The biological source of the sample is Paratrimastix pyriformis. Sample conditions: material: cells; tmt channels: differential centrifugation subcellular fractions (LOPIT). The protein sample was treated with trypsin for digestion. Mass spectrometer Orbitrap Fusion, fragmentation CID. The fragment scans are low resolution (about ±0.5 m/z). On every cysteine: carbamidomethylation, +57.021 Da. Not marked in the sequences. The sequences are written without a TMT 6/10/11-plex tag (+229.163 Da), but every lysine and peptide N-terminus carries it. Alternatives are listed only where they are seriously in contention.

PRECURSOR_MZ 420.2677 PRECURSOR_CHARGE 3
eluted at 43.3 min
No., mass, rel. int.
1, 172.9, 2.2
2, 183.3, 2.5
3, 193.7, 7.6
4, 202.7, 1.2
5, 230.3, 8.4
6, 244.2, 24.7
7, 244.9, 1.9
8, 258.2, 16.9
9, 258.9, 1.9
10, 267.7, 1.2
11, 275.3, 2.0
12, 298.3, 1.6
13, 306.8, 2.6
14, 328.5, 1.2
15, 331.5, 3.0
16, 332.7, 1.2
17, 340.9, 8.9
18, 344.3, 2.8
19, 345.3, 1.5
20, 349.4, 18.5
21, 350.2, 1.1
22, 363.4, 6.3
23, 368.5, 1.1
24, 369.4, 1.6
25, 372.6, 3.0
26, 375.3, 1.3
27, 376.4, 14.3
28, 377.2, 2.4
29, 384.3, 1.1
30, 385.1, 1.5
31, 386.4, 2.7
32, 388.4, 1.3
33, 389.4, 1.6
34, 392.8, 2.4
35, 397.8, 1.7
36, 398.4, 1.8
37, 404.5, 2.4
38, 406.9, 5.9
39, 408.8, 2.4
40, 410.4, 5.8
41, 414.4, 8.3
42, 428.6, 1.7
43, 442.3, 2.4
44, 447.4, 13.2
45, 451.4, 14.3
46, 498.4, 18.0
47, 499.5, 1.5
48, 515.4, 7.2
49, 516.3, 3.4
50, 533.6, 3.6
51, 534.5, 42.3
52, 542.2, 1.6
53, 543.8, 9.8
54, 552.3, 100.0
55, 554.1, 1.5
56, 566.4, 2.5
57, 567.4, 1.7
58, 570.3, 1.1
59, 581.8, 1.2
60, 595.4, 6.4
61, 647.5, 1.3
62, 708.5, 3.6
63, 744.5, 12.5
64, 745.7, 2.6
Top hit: REPISAK
How sure: confident
Molecular formula: C50[13C]8H101N13[15N]2O15
Theoretical neutral mass: 1257.7811 Da
Precursor mass error: +0.2 ppm
Backbone bonds with an ion: 6 of 6
Observed mass: 1257.781 Da
Fragment matches: 376.4 is y1, 447.4 is y2, 534.5 is y3, 744.5 is y5, 386.4 is b1, 193.7 is b1 2+, 515.4 is b2, 258.2 is b2 2+, 306.8 is b3 2+, 363.4 is b4 2+, 406.9 is b5 2+, 442.3 is b6 2+, 498.4 is b2-NH3, 595.4 is b3-NH3, 708.5 is b4-NH3, 414.4 is prec-H2O 3+, 377.2 is y1 isotope, 499.5 is b2-NH3 isotope